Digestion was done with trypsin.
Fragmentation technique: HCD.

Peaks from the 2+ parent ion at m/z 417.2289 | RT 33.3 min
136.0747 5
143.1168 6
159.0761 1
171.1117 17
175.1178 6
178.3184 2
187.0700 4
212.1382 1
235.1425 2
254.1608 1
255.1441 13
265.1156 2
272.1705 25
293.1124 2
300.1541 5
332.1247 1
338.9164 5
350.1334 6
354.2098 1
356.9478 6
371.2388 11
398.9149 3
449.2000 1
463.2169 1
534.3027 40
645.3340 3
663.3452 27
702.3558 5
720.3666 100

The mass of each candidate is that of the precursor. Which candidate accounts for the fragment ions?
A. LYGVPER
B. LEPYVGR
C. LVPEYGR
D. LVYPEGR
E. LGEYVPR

Answer: E

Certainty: firm
Labelled peaks:
| m/z | ion |
|---|---|
| 136.0747 | imm(Y) |
| 143.1168 | a(2)+ |
| 159.0761 | GE-CO internal |
| 171.1117 | b(2)+ |
| 175.1178 | y(1)+ |
| 187.0700 | GE internal |
| 254.1608 | y(2)-H2O+ |
| 255.1441 | y(2)-NH3+ |
| 265.1156 | EY-CO internal |
| 272.1705 | y(2)+ |
| 293.1124 | EY internal |
| 300.1541 | b(3)+ |
| 332.1247 | GEY-H2O internal |
| 350.1334 | GEY internal |
| 354.2098 | y(3)-NH3+ |
| 371.2388 | y(3)+ |
| 449.2000 | GEYV internal |
| 463.2169 | b(4)+ |
| 534.3027 | y(4)+ |
| 645.3340 | y(5)-H2O+ |
| 663.3452 | y(5)+ |
| 702.3558 | y(6)-H2O+ |
| 720.3666 | y(6)+ |